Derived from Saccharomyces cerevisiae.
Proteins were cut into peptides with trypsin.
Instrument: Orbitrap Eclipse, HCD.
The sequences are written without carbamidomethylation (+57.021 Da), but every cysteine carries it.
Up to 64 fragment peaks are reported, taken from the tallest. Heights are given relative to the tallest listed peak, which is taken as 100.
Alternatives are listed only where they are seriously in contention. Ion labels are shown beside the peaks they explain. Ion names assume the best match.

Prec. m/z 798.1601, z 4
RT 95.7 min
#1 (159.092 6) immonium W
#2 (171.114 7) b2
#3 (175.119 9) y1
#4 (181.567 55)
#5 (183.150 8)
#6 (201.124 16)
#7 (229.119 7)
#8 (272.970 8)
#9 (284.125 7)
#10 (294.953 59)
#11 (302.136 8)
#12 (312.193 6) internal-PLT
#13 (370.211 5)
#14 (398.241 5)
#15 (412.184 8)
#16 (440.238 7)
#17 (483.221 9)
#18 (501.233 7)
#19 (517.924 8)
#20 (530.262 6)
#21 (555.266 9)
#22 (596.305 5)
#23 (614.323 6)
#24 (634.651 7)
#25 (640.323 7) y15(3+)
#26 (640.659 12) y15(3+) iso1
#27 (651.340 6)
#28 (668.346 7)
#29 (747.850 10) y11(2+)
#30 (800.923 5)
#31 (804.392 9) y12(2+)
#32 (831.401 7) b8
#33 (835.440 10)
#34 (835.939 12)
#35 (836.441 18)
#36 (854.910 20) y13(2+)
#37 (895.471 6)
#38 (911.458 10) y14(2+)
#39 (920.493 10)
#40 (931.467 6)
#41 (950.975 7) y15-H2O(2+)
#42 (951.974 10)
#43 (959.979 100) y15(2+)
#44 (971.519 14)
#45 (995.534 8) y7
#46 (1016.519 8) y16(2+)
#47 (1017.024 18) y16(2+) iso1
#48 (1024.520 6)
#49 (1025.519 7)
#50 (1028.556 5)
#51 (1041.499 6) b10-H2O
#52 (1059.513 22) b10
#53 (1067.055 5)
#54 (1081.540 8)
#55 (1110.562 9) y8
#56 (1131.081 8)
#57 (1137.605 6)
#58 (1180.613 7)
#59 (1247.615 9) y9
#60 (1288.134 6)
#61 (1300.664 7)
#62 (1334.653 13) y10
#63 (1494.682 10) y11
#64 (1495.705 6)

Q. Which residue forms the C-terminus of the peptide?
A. Arginine, written R.

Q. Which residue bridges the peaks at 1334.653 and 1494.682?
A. The difference is 160.029, which corresponds to cysteine (C) with carbamidomethylation, residue mass 160.031.

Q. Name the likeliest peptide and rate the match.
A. VASSQATWVEVLPLTLCSHDENFK(+42.01)FLR
P(correct): 0.99